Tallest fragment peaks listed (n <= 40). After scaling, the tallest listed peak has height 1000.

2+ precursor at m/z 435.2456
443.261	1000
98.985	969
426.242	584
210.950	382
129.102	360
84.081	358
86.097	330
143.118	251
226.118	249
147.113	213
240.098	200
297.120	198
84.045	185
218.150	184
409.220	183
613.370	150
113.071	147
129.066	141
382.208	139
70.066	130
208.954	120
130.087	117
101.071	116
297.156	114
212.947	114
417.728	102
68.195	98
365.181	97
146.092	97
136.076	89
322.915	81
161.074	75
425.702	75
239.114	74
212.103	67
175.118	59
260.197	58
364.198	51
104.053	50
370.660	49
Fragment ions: 147.113 [y1+], 218.150 [y2+], 443.261 [y4+], 613.370 [y6+], 129.102 [y1-H2O+], 130.087 [y1-NH3+], 239.114 [b2-H2O+], 240.098 [b2-NH3+], 297.120 [b3-NH3+], 409.220 [b4-H2O+], 101.071 [a1+], 426.242 [parent-H2O++], 226.118 [internal-PQ], 297.156 [internal-PQA], 70.066 [imm. P], 84.045 [imm. Q-NH3], 84.081 [imm. K-NH3], 86.097 [imm. L/I]
Candidates, best first:
1. QQGIPQAK, 0.99
Modified residues: none
Chemical formula: C37H64N12O12
Monoisotopic mass: 868.4767 Da
Explained intensity: 59%
Bonds covered: 4 of 7
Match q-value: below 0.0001
Measured neutral mass: 868.477 Da
Order not shown by the fragments: G3-I4, P5-Q6

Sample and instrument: Sample: Staphylococcus aureus. The sample: material: cytoplasmic proteins; method: label-free nanoLC-MS/MS. enzyme=trypsin.